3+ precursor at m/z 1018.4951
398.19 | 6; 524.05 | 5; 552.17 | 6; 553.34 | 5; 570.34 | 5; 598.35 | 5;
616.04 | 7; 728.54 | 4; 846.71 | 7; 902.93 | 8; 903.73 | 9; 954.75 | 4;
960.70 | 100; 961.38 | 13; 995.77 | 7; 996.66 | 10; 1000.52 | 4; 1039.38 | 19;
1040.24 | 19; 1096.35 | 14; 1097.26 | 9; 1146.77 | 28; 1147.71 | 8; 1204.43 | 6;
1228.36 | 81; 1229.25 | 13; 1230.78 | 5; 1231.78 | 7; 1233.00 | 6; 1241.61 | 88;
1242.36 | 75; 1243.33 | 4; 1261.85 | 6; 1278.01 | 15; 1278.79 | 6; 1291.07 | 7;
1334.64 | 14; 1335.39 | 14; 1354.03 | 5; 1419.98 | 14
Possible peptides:
* LGDVNVYTISADLPFAQ[+0.9840]ARWC[+57.0215]GAN[+0.9840]GIDK	low, 55%
* LGDVN[+0.9840]VYTISADLPFAQARWC[+57.0215]GAN[+0.9840]GIDK	very low, 15%
* LGDVNVYTISADLPFAQ[+0.9840]ARWC[+57.0215]GANGIDK as its M+1 isotope	very low, 10%
* something unlisted	very low, 20%
Observed mass: 3052.463 Da
Peak identities, assuming the first: 960.70 y17^2, 996.66 y18^2 +A, 1040.24 y19^2 +S, 1096.35 y20^2 +I, 1146.77 y21^2 +T, 1228.36 y22^2 +Y, 1278.01 y23^2 +V, 1335.39 y24^2 +N, 598.35 b6, 570.34 a6, 903.73 y16^2 or b17^2

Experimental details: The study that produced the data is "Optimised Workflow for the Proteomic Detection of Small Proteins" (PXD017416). Source organism: Bacillus subtilis subsp. subtilis str. 168. Digest: trypsin. Precursors were fragmented using CID. Fragments were measured at unit resolution, so match them within 0.5 m/z.